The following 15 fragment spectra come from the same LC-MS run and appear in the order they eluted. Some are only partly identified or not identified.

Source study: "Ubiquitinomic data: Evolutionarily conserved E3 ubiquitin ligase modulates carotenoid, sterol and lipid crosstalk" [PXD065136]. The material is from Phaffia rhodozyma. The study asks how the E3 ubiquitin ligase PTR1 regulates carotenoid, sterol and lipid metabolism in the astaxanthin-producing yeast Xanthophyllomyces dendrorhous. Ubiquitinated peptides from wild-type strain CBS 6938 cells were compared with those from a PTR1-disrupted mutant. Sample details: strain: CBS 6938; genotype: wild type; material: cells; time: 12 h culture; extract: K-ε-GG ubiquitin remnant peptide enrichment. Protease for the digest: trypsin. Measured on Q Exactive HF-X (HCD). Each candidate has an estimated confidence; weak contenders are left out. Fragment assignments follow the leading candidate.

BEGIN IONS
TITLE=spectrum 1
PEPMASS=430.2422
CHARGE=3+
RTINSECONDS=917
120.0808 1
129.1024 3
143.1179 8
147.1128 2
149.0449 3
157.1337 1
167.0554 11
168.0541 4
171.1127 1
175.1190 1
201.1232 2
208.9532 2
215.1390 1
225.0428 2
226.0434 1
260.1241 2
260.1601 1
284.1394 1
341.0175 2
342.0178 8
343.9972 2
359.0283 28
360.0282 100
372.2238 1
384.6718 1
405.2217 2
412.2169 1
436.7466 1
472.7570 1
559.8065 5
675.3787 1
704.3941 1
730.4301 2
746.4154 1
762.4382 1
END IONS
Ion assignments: y1 (147.1128) | y5 (762.4382) | y8 2+ (559.8065) | b2 (171.1127) | y1-H2O (129.1024) | a2 (143.1179)
Interpretation: GIDIQHK(gg)HVK (45%)

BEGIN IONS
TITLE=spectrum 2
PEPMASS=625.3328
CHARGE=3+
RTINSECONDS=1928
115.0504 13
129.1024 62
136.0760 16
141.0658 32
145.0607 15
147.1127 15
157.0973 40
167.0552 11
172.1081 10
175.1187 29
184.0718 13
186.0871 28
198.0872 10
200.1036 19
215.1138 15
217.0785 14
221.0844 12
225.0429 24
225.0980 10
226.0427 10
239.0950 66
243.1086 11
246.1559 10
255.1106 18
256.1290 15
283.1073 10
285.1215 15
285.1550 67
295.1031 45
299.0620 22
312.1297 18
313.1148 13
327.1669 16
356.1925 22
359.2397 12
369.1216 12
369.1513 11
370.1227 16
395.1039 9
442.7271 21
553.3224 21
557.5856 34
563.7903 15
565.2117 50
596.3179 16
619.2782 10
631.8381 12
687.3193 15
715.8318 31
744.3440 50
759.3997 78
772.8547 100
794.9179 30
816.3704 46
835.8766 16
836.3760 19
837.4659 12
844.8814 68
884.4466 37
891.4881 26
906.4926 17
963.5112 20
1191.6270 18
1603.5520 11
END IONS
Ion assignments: y1 (147.1127) | y9 (891.4881) | y13 (1191.6270) | y13 2+ (596.3179) | y14 2+ (631.8381) | y17 2+ (759.3997) | y18 2+ (794.9179) | b2 (157.0973) | b3 (285.1550) | b4 (356.1925) | a2 (129.1024) | internal AGG (186.0871) | internal AAG (200.1036) | internal APS (256.1290) | internal APSA (327.1669)
Interpretation: GVQAPSAAGGSVSASSAVNKK selected as M+1 (90%)

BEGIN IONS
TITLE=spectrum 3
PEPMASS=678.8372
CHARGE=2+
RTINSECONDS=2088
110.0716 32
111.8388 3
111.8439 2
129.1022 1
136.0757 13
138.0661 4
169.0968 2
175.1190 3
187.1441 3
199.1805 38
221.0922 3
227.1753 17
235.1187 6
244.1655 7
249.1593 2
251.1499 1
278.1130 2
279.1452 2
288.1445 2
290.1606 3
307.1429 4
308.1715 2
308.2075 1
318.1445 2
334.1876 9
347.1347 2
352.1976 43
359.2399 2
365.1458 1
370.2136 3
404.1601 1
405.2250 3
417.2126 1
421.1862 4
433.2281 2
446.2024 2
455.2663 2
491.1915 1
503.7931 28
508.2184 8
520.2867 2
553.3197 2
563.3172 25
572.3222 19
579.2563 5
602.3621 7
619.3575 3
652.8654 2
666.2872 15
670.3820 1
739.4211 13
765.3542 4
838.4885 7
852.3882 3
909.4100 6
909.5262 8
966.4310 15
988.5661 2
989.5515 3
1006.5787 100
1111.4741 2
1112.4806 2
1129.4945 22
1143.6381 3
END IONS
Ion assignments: y2 (307.1429) | y3 (421.1862) | y4 (508.2184) | y5 (579.2563) | y6 (666.2872) | y7 (765.3542) | y8 (852.3882) | y9 (909.4100) | y10 (966.4310) | y11 (1129.4945) | b2 (227.1753) | y1-H2O (129.1022) | y3-NH3 (404.1601) | y4-NH3 (491.1915) | y9-H2O 2+ (446.2024) | y11-H2O (1111.4741) | a2 (199.1805) | internal YGG (278.1130) | internal YGGS (365.1458) | imm(Y) (136.0757) | y11-H2O M+1 (1112.4806)
Interpretation: IIYGGSVSASNC(cam)K selected as M+1 (99%)

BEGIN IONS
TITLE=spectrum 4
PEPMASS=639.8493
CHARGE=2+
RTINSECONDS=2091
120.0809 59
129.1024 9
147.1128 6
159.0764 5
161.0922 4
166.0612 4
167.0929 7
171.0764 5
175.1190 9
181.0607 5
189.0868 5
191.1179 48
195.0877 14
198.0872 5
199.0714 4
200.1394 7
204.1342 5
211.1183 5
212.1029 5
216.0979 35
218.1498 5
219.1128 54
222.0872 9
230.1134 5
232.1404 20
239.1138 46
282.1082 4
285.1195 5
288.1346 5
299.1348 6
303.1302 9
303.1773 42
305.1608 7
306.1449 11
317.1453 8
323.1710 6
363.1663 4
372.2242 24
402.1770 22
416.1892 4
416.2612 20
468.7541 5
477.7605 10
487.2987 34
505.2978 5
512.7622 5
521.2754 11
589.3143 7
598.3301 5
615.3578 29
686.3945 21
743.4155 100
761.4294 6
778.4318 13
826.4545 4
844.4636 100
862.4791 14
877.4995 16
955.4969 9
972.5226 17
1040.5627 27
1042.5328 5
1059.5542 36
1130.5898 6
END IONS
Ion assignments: y1 (147.1128) | y2 (204.1342) | y4 (372.2242) | y7 (761.4294) | y8 (862.4791) | b2 (189.0868) | b3 (303.1302) | y1-H2O (129.1024) | y8-H2O (844.4636) | b2-H2O (171.0764) | b3-H2O (285.1195) | a2 (161.0922) | internal TNF (363.1663) | imm(F) (120.0809)
Interpretation: STNLTNFKPAGK selected as M+1 (99%)

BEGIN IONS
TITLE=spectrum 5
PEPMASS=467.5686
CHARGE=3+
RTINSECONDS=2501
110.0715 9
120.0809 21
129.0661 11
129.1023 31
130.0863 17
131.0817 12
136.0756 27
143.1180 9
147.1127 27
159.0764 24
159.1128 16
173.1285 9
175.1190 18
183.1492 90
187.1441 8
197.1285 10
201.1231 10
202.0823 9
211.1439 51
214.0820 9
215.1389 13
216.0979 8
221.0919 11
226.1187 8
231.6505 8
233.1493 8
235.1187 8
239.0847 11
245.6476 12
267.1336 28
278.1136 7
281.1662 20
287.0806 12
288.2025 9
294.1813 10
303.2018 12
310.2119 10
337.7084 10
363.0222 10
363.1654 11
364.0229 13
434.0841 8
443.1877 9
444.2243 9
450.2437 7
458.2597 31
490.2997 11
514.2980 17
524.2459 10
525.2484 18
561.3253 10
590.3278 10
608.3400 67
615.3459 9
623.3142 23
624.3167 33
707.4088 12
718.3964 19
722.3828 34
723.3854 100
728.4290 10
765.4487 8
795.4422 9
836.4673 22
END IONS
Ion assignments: y1 (147.1127) | y3 (303.2018) | y6 (608.3400) | y7 (707.4088) | b2 (159.0764) | y1-H2O (129.1023) | y1-NH3 (130.0863) | y6-H2O (590.3278) | b6-H2O (443.1877) | a2 (131.0817) | imm(F) (120.0809)
Interpretation: TGSSGAGSSVGTFGVK selected as M+2 (90%)

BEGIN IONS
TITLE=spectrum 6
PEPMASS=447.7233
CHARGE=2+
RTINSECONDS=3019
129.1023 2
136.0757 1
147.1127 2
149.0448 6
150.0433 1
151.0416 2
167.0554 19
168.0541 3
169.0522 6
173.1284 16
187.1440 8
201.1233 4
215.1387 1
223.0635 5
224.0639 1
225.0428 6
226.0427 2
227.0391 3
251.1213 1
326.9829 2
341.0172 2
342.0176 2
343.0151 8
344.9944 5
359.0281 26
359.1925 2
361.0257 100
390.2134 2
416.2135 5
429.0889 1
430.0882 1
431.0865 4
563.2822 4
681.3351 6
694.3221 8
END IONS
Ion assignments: y1 (147.1127) | y3 (359.1925) | y4 (416.2135) | y5 (563.2822) | y6 (694.3221) | b2 (201.1233) | y1-H2O (129.1023) | a2 (173.1284)
Interpretation: SIMFGPDK (85%)

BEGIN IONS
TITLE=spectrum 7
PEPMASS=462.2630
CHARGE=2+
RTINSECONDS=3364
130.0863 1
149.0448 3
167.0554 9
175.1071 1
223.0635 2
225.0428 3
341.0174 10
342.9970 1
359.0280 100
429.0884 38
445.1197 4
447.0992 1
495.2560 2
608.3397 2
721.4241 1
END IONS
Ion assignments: y5 (495.2560) | y6 (608.3397) | y7 (721.4241) | y1-NH3 (130.0863) | a2 (175.1071)
Interpretation: TTIIGFGSK (90%)

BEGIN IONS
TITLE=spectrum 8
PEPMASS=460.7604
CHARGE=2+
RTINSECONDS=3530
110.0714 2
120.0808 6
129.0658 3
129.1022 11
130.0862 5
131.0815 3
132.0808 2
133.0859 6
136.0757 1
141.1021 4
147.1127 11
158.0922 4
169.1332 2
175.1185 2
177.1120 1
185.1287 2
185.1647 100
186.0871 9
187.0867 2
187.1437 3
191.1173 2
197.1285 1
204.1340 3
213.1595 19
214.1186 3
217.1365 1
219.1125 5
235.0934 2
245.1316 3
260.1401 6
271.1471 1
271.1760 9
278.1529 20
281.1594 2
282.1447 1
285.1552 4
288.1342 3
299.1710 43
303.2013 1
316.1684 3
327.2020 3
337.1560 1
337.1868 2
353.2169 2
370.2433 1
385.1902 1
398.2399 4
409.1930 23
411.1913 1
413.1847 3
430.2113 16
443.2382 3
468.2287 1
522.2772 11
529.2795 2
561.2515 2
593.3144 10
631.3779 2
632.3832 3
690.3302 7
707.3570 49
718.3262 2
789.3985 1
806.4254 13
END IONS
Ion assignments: y1 (147.1127) | y2 (278.1529) | y3 (409.1930) | y4 (522.2772) | y5 (593.3144) | y6 (707.3570) | y7 (806.4254) | b2 (213.1595) | b3 (327.2020) | b4 (398.2399) | y1-H2O (129.1022) | y1-NH3 (130.0862) | y2-H2O (260.1401) | y6-NH3 (690.3302) | y7-NH3 (789.3985) | a2 (185.1647) | a4 (370.2433) | internal NA-CO (158.0922) | internal AL (185.1287) | internal NA (186.0871) | internal VN (214.1186) | internal LM-CO (217.1365) | internal LM (245.1316) | internal VNA (285.1552) | internal NAL (299.1710) | internal ALM (316.1684) | internal NALM (430.2113)
Interpretation: LVNALMMK selected as M+1 (99%)

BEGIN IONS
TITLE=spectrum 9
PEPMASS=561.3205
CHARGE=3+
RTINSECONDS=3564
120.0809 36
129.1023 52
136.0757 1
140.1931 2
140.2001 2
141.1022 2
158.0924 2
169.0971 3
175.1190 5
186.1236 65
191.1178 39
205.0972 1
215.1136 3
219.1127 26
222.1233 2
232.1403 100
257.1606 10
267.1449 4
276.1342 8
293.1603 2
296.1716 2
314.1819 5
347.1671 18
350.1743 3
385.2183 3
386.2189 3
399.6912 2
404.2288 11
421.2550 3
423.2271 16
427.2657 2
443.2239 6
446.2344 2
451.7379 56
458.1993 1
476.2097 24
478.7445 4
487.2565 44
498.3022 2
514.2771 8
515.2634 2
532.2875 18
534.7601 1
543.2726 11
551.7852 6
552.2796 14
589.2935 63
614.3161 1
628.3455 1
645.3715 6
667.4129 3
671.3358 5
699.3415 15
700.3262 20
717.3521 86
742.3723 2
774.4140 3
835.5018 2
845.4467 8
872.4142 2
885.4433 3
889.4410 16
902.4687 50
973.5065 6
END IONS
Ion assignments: y1 (175.1190) | y2 (232.1403) | y4 (386.2189) | y5 2+ (222.1233) | y6 (514.2771) | b6 2+ (314.1819) | y1-NH3 (158.0924) | y2-NH3 (215.1136)
Interpretation: KVDRAGPVGATLAGGPGR selected as M+3 (45%)

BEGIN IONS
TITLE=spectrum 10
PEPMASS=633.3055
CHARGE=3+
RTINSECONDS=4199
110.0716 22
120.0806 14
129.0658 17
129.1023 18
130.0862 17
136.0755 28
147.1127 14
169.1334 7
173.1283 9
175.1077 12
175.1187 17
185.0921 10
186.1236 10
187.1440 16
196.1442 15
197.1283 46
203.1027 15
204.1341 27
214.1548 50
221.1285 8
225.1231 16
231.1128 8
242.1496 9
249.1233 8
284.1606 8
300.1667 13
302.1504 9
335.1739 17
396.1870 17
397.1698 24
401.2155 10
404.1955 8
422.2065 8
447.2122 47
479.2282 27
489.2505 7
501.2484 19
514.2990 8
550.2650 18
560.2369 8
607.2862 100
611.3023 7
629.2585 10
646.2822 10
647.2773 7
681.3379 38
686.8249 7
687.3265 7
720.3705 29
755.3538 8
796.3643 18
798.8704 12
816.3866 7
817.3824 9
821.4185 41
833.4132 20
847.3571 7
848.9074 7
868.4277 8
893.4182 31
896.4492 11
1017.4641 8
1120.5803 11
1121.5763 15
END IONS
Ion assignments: y1 (175.1187) | y5 (681.3379) | y6 (796.3643) | y7 (893.4182) | y7 2+ (447.2122) | y11 2+ (686.8249) | y12 2+ (755.3538) | y13 2+ (798.8704) | b2 (203.1027) | b8 (868.4277) | b2-H2O (185.0921) | b3-H2O (284.1606) | a2 (175.1077) | imm(H) (110.0716) | imm(F) (120.0806) | y11 2+ M+1 (687.3265)
Interpretation: TTVSHWVGHPN(deam)FEMVR (99%)

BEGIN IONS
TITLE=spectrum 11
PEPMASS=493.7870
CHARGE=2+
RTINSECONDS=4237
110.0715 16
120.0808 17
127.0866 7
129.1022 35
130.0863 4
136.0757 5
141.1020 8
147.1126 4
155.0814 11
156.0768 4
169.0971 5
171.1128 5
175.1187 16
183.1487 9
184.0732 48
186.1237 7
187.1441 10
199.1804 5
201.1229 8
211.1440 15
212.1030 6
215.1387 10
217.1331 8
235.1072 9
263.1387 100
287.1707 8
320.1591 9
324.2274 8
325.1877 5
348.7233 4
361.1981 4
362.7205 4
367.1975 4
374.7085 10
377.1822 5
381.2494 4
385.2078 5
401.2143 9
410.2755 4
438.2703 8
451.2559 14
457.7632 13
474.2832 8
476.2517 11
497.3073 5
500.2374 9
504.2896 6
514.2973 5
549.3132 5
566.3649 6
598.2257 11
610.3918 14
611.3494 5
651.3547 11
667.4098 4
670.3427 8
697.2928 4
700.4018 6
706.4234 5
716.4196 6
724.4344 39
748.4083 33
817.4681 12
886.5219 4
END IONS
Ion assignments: y2 (263.1387) | y3 (320.1591) | y4 (377.1822) | y7 (700.4018) | b3 (287.1707) | b5 (497.3073) | b6 (610.3918) | b7 (667.4098) | b8 (724.4344) | b8 2+ (362.7205) | b4-NH3 (367.1975) | b8-H2O (706.4234) | internal GGP (212.1030) | internal PLI (324.2274) | internal IGGP (325.1877) | internal PLIG (381.2494) | internal PLIGG (438.2703) | imm(F) (120.0808)
Interpretation: TGKPLIGGPF (99%)

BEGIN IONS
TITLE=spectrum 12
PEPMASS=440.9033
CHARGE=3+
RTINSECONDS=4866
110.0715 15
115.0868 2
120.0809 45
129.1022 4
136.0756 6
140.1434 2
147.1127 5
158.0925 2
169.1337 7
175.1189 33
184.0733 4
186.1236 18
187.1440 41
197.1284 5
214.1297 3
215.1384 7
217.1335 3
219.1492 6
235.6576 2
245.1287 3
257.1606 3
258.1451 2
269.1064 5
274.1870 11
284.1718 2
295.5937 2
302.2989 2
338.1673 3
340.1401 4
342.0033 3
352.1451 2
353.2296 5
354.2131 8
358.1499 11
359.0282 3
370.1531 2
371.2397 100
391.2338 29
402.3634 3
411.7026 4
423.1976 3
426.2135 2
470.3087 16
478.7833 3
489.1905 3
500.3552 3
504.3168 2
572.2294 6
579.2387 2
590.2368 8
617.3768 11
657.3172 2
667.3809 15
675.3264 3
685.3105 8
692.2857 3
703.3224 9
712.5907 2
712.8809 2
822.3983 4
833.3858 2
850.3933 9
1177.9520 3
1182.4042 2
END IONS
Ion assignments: y1 (175.1189) | y2 (274.1870) | y3 (371.2397) | y3 2+ (186.1236) | y4 (470.3087) | y4 2+ (235.6576) | y5 (617.3768) | b3 (358.1499) | b4 (489.1905) | b5 (590.2368) | b6 (703.3224) | b7 (850.3933) | y1-NH3 (158.0925) | y2-NH3 (257.1606) | y3-H2O (353.2296) | y3-NH3 (354.2131) | b3-H2O (340.1401) | b5-H2O (572.2294) | b6-H2O (685.3105) | a6 (675.3264) | a7 (822.3983) | internal VP-CO (169.1337) | internal TL-CO (187.1440) | internal VP (197.1284) | internal TL (215.1384) | internal HM (269.1064) | internal HMT-H2O (352.1451) | internal HMT (370.1531) | imm(H) (110.0715) | imm(F) (120.0809) | imm(Y) (136.0756)
Interpretation: GYHMTLFVPVR selected as M+1 (99%)

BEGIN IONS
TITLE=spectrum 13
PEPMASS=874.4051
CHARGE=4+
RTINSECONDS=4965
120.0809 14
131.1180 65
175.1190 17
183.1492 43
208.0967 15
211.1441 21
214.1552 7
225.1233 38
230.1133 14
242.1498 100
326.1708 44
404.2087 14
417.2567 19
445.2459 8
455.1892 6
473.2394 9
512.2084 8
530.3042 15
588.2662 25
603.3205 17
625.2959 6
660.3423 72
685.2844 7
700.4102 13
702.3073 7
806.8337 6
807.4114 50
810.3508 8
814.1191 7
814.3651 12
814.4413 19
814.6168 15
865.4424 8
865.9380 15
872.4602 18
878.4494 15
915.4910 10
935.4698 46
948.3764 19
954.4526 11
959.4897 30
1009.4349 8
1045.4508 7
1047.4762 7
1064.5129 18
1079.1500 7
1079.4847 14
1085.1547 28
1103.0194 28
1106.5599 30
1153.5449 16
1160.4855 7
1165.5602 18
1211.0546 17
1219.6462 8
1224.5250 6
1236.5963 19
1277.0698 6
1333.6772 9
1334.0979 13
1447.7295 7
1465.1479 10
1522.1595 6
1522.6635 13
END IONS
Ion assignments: y1 (175.1190) | y2 (417.2567) | y4 (603.3205) | y5 (660.3423) | y6 (807.4114) | y6 2+ (404.2087) | y7 (878.4494) | y8 (935.4698) | y9 (1064.5129) | y10 (1165.5602) | y11 (1236.5963) | y15 2+ (954.4526) | y18 2+ (1103.0194) | y19 2+ (1153.5449) | y20 2+ (1211.0546) | y25 2+ (1522.1595) | y27 3+ (1085.1547) | y27 4+ (814.1191) | b2 (242.1498) | y9-NH3 (1047.4762) | b2-NH3 (225.1233) | a2 (214.1552) | internal PL-CO (183.1492) | internal PL (211.1441) | internal PLD (326.1708) | internal PLDF (473.2394) | internal PLDFD (588.2662) | internal PLDFDN (702.3073) | imm(F) (120.0809) | y27 4+ M+1 (814.3651) | y27 4+ M+2 (814.6168) | y25 2+ M+1 (1522.6635)
Interpretation: LQPLDFDNMDTPAEHEYK(gg)ATEGAFGGEK(gg)R (85%)

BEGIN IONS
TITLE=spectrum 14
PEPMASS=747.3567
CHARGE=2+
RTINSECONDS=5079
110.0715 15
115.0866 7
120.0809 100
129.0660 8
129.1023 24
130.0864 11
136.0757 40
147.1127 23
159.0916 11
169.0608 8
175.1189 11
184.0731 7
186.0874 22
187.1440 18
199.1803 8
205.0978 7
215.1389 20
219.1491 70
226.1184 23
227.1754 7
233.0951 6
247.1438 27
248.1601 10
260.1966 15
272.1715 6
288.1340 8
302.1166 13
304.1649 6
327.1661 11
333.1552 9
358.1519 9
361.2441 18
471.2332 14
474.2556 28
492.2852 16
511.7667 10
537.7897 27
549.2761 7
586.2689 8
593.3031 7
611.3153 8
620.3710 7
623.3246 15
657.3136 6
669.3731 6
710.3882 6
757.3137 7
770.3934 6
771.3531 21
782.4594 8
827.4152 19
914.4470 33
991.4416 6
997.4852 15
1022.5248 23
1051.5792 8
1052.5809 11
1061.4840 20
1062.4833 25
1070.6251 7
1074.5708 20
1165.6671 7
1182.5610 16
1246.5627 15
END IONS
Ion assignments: y1 (147.1127) | y2 (260.1966) | y3 (361.2441) | y4 (492.2852) | y5 (623.3246) | y6 (770.3934) | y7 (827.4152) | y8 (914.4470) | y9 (1061.4840) | y11 (1246.5627) | b2 (247.1438) | b3 (304.1649) | y1-H2O (129.1023) | y1-NH3 (130.0864) | y9-CH4SO (997.4852) | y10-H2O 2+ (586.2689) | y11-CH4SO (1182.5610) | a2 (219.1491) | internal FGQ (333.1552) | imm(F) (120.0809) | y9 M+1 (1062.4833)
Interpretation: VFGQM(ox)SGFMMTLK selected as M+1 (99%)

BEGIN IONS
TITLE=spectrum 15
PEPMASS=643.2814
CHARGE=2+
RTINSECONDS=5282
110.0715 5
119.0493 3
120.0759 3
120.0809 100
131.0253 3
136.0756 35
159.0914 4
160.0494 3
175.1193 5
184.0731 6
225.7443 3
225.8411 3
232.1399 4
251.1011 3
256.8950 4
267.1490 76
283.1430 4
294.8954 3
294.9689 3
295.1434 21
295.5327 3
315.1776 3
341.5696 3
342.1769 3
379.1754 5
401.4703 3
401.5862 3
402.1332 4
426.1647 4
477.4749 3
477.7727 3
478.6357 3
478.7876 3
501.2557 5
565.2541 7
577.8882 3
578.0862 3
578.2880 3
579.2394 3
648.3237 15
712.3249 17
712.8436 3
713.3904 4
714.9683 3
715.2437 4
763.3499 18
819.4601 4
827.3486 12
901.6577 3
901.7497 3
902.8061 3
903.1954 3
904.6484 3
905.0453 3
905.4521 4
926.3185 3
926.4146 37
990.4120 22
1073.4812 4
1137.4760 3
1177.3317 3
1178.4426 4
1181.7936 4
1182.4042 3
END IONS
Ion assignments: y1 (175.1193) | y2 (232.1399) | y3 (379.1754) | y4 (565.2541) | y5 (712.3249) | y6 (827.3486) | y7 (990.4120) | y8 (1137.4760) | b2 (295.1434) | y3-CH4SO (315.1776) | y4-CH4SO (501.2557) | y5-CH4SO (648.3237) | y6-CH4SO (763.3499) | y7-CH4SO (926.4146) | y8-CH4SO (1073.4812) | a2 (267.1490) | internal FYD (426.1647) | imm(F) (120.0809) | imm(Y) (136.0756) | imm(W) (159.0914)
Interpretation: FFYDFWM(ox)GR selected as M+1 (99%)